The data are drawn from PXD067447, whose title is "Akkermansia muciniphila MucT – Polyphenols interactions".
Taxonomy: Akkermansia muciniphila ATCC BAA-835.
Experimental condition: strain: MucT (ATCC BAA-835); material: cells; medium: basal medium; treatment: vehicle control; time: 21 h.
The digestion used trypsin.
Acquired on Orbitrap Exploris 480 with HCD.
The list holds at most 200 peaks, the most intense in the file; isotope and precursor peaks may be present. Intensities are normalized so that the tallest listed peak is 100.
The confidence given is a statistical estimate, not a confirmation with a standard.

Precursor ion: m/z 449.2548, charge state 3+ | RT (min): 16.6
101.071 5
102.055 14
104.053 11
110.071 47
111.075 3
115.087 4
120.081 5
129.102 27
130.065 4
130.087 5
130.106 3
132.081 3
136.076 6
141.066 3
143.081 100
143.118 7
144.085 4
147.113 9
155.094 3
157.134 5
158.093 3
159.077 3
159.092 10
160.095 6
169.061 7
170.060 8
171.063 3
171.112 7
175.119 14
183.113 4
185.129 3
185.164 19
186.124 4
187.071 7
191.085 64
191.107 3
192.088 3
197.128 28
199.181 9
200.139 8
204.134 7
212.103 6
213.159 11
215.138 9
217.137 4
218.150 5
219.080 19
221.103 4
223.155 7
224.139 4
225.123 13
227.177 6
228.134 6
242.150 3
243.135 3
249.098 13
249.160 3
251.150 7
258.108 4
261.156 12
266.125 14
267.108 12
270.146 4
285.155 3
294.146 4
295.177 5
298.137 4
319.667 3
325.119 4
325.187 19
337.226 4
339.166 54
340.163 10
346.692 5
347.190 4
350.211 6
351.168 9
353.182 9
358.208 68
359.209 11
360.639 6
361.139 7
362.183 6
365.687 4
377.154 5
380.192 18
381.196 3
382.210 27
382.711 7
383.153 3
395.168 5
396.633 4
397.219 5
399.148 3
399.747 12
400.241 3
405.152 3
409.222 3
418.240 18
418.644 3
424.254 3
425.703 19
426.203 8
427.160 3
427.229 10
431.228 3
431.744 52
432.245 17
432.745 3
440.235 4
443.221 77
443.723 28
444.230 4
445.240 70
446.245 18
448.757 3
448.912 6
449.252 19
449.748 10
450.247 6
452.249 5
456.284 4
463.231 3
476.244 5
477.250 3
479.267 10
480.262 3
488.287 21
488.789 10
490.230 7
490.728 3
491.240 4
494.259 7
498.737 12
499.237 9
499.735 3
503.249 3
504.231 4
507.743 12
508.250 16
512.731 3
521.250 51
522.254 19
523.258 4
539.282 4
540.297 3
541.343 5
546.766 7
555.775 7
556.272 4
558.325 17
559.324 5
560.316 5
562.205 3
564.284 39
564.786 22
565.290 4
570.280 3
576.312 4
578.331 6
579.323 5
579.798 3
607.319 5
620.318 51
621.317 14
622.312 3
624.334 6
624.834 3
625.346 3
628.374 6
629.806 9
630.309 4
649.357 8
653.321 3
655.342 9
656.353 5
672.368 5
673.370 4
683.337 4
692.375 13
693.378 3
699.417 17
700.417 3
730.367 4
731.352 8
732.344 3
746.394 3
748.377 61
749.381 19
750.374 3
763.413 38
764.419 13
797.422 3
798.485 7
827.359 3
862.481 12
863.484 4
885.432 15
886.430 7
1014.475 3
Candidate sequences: {"EGALIVANVKGM[+15.9949]K": 0.99}
Mods: oxidation on M12; Calculated monoisotopic mass: 1344.7435 Da; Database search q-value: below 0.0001; Source protein: Chaperonin GroEL (groEL, B2UKV8); Order not shown by the fragments: E1-G2
Annotated peaks: 147.113 y1, 294.146 y2, 351.168 y3, 479.267 y4, 578.331 y5, 692.375 y6, 346.692 y6^2+, 763.413 y7, 382.210 y7^2+, 862.481 y8, 431.744 y8^2+, 488.287 y9^2+, 187.071 b2, 258.108 b3, 129.102 y1-H2O, 130.087 y1-NH3, 628.374 y6-CH4SO, 699.417 y7-CH4SO, 746.394 y7-NH3, 350.211 y7-CH4SO^2+, 798.485 y8-CH4SO, 399.747 y8-CH4SO^2+, 456.284 y9-CH4SO^2+, 169.061 b2-H2O, 353.182 b4-H2O, 102.055 a1, 159.077 a2, 449.252 p^3+, 104.053 imm M, 130.106 y1-H2O isotope, 382.711 y7^2+ isotope, 432.245 y8^2+ isotope, 432.745 y8^2+ 2nd isotope, 488.789 y9^2+ isotope, 693.378 y6 isotope, 700.417 y7-CH4SO isotope, 764.419 y7 isotope, 863.484 y8 isotope
Further peaks fit a co-eluting peptide: SMLEHQVCGSVR (3+), giving 175.119 y1, 219.080 b2, 418.240 y4, 521.250 y5, 620.318 y6, 748.377 y7, 885.432 y8, 1014.475 y9